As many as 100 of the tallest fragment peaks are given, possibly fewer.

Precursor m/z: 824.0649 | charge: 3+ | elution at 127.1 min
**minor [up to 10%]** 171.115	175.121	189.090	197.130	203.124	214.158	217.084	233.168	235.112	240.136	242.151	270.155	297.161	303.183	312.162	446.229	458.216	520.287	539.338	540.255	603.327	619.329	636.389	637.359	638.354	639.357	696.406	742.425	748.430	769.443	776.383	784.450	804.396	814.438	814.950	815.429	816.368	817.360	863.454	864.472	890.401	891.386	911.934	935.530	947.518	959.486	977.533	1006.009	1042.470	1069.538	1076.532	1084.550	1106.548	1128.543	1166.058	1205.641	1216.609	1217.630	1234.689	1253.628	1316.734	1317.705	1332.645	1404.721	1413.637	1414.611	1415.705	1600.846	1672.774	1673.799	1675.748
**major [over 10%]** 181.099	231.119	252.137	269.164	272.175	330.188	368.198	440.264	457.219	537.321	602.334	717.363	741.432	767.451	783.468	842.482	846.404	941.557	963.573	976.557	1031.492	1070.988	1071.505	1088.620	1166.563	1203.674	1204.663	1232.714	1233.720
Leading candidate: DTIGFDTLGHC[Carbamidomethyl]FFLEDGIEQR
Match confidence: 0.90
Mods: carbamidomethylation on C11
Chemical formula: C109H160N28O36S
Monoisotopic mass: 2469.1271 Da
Precursor error: +18.5 ppm
Share of listed intensity explained: 11%
Cleavages seen: 12 of 20
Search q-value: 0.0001
Protein match: Cell surface hyaluronidase CEMIP2 (CEMIP2, Q9UHN6)
Organism: Homo sapiens
Neutral mass: 2469.173 Da
Stretches of unproven order: D1-T2, F5-H10, G17-E19
Annotation: 175.121 y1, 189.090 a2, 217.084 b2, 303.183 y2, 312.162 b3-H2O, 602.334 y5, 717.363 y6, 846.404 y7, 959.486 y8, 1042.470 y17^2, 1070.988 y18^2, 1106.548 y9, 1253.628 y10, 1413.637 y11

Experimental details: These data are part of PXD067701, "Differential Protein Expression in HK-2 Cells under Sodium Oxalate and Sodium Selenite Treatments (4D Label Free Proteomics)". Sample origin: Homo sapiens. Sample details: strain: HK-2; material: cells; treatment: sodium oxalate. The digesting enzyme was trypsin. Acquisition: HCD on Q Exactive.